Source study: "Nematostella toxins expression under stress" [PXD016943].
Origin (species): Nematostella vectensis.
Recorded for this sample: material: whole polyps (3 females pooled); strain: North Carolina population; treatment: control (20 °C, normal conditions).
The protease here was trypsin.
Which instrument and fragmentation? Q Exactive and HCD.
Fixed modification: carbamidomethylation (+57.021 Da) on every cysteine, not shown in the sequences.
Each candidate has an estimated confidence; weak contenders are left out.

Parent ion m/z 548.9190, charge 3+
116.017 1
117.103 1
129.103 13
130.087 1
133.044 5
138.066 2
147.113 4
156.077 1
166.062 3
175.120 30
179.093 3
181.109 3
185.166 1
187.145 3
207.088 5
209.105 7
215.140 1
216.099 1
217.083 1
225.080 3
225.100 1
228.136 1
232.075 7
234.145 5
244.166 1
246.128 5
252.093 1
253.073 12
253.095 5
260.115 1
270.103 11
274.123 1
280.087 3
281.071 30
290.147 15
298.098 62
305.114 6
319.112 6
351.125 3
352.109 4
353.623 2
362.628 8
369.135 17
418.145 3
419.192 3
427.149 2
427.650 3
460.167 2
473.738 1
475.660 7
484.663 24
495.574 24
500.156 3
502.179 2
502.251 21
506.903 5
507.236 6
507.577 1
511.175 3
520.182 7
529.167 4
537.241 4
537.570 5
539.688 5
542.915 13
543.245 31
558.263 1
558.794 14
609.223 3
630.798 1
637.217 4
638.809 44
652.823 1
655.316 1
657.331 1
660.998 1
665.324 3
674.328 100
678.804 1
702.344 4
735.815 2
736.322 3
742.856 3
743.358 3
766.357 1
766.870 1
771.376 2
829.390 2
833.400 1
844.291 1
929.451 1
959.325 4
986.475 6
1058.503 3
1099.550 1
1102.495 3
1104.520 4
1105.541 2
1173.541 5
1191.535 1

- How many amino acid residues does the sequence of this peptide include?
  Residues: 14.

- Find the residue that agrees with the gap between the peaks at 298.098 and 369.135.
  The spacing of 71.037 matches alanine (A), whose residue mass is 71.037.

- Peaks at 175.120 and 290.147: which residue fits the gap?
  Gap: 115.027 | Match: aspartate (D) | Residue mass: 115.027

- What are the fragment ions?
  y(1) +R = 175.12; y(2) +D = 290.15; y(3) +E = 419.19; y(8)²⁺ = 473.74; y(9)²⁺ +G = 502.25; y(10)²⁺ +I = 558.79; y(11)²⁺ +C = 638.81; y(12)²⁺ +A = 674.33; y(13)²⁺ +H = 742.86; y(13)³⁺ = 495.57; b(2) +CH = 298.10; b(3) +A = 369.14; b(4) +C = 529.17; b(13)²⁺ = 735.82; y(4)-NH3 = 558.26; y(5)-NH3 = 657.33; y(6)-NH3 = 771.38; y(8)-NH3 = 929.45; y(9)-NH3 = 986.48; y(10)-NH3 = 1099.55; y(12)-H2O²⁺ = 665.32; b(2)-H2O = 280.09; b(3)-H2O = 351.13; a(1) = 133.04; a(2) = 270.10; precursor-H2O³⁺ = 542.92; precursor-NH3³⁺ = 543.25; internal HA-CO = 181.11; internal HA = 209.11; internal TN = 216.10; internal IGG = 228.14; internal AC = 232.08; internal CI-CO = 246.13; internal CI = 274.12; b(13)²⁺ 13C = 736.32; y(13)²⁺ 13C = 743.36

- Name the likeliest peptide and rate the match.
  CHACIGGTNVREDR (confidence 99%)